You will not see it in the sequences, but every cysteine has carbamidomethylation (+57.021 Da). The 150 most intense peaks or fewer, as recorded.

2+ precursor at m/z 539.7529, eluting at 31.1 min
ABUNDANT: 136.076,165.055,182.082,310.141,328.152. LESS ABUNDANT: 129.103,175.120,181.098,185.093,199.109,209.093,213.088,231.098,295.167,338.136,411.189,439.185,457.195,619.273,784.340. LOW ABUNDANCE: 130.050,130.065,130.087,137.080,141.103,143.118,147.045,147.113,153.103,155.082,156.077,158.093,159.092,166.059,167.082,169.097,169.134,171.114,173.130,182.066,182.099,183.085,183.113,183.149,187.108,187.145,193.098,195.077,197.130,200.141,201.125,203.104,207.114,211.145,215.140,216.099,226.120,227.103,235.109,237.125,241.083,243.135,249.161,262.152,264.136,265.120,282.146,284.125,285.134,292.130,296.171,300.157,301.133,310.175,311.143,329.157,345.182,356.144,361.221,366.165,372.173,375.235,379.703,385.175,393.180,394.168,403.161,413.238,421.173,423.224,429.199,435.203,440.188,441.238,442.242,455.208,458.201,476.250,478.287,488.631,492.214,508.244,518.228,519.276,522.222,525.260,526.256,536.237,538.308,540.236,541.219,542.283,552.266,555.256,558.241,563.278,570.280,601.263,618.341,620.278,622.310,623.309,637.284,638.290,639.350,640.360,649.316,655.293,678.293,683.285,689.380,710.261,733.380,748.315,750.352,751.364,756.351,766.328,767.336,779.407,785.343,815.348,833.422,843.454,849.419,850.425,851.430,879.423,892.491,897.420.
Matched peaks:
136.076	imm(Y)
137.080	imm(Y) 13C
182.082	y1
183.085	y1 13C
199.109	a2
203.104	internal ET-CO
209.093	b2-H2O
213.088	internal ET-H2O
215.140	internal EL-CO
227.103	b2
231.098	internal ET
243.135	internal EL
282.146	internal TPT-H2O
295.167	y2
296.171	y2 13C
300.157	internal TPT
328.152	a3
329.157	a3 13C
338.136	b3-H2O
356.144	b3
429.199	a4
439.185	b4-H2O
440.188	b4-H2O 13C
441.238	internal PTEL
442.242	internal PTEL 13C
457.195	b4
458.201	b4 13C
525.260	y4
526.256	internal PETPT
536.237	b5-H2O
622.310	y5
637.284	b6-H2O
638.290	b6-H2O 13C
655.293	b6
766.328	b7-H2O
767.336	b7-H2O 13C
784.340	b7
785.343	b7 13C
897.420	b8
Assignment: EPETPTELY
P(correct): 0.99
Alternatives: none
Mods: none
Elemental formula: C48H71N9O19
Precursor mass error: +4.3 ppm
Intensity explained: 49%
Bonds covered: 7 of 8
Protein's organism: Homo sapiens
Measured neutral mass: 1077.491 Da
Specificity: one end was not made by the enzyme
Stretches of unproven order: E1-P2

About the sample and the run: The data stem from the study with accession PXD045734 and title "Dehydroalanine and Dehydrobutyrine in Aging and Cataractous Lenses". The sample comes from Homo sapiens. Recorded for this sample: material: lens fiber cells; extract: urea-insoluble fraction. The digestion used trypsin. Fragmentation by HCD; spectra measured on Q Exactive.